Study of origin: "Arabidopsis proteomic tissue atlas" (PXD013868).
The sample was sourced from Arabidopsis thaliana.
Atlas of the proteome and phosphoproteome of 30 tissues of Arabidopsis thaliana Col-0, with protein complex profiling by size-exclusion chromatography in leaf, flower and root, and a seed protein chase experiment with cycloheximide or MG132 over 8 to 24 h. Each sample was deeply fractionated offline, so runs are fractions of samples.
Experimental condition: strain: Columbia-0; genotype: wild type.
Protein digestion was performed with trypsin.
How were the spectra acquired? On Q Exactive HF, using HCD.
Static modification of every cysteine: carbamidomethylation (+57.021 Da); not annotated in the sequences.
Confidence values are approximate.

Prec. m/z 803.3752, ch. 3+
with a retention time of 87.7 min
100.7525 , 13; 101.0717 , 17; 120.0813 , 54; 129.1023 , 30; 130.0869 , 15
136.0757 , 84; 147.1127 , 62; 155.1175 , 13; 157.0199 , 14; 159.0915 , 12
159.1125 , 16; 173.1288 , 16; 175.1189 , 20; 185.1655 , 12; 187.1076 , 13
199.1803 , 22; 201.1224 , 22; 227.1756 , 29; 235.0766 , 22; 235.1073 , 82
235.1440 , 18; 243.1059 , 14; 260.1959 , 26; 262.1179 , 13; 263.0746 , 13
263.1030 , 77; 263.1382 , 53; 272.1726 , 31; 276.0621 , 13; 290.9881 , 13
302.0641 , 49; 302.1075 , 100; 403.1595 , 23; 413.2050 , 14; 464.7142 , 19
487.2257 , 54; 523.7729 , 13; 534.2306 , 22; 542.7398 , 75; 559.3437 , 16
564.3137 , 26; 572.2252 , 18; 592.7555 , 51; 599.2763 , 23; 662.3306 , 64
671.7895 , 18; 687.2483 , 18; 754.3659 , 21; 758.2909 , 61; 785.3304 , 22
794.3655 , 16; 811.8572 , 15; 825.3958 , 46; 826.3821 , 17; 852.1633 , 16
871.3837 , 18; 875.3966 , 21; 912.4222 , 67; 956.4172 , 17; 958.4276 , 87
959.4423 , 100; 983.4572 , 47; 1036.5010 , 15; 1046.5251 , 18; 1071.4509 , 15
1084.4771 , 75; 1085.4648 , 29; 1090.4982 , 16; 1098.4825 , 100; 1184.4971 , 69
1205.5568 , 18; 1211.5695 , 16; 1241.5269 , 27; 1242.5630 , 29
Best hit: SM[Oxidation]EDLHNLQILDASYCQNLK (almost certain, 99%)
Monoisotopic mass: 2407.1148 Da
Precursor mass error: -4.6 ppm
Cleavages seen: 11 of 19
Neutral mass: 2407.104 Da
Identified fragments:
mz,ion
101.07,Q immonium
129.10,y1-18
130.09,y1-17
136.08,Y immonium
147.11,y1
235.08,b2
260.20,y2
413.21,y6(2+)
534.23,b9-17(2+)
542.74,b9(2+)
599.28,b10(2+)
662.33,y5
825.40,y6
912.42,y7
956.42,b8
983.46,y8
1084.48,b9
1098.48,y9
1211.57,y10